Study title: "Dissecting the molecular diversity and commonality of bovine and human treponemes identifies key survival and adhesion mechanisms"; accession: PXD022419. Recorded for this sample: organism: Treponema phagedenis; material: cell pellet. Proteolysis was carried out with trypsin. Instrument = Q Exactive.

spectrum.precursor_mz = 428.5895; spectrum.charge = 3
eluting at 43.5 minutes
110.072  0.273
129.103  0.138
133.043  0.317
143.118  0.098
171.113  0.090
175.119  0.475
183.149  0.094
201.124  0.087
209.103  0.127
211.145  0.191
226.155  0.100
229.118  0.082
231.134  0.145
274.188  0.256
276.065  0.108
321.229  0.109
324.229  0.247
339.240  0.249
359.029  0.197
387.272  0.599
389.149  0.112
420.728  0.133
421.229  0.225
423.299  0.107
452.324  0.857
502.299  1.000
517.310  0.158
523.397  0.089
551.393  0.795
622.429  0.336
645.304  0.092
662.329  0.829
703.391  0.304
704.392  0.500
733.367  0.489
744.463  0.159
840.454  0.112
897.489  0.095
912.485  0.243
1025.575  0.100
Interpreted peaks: {"175.119": "y1", "274.188": "y2", "387.272": "y3", "502.299": "y4", "662.329": "y5", "733.367": "y6", "226.155": "b2", "339.240": "b3", "452.324": "b4", "551.393": "b5", "622.429": "b6", "897.489": "b8", "645.304": "y5-NH3", "321.229": "b3-H2O", "523.397": "a5", "143.118": "int(VA-CO)", "171.113": "int(VA)", "183.149": "int(PL-CO)", "201.124": "int(DL-CO)", "211.145": "int(PL)", "229.118": "int(DL)", "276.065": "int(C[+57.0215]D)", "324.229": "int(PLL)", "389.149": "int(C[+57.0215]DL)", "423.299": "int(PLLV)", "133.043": "immonium C(cam)"}
Assignment: KPLLVAC[+57.0215]DLVR
Certainty: secure, 99%
Modifications: carbamidomethylation on C7
Molecular formula: C57H102N16O15S
Calculated monoisotopic mass: 1282.7431 Da
Matched intensity: 74%
Bonds covered: 9 of 10
Residues the ladder does not order: K1-P2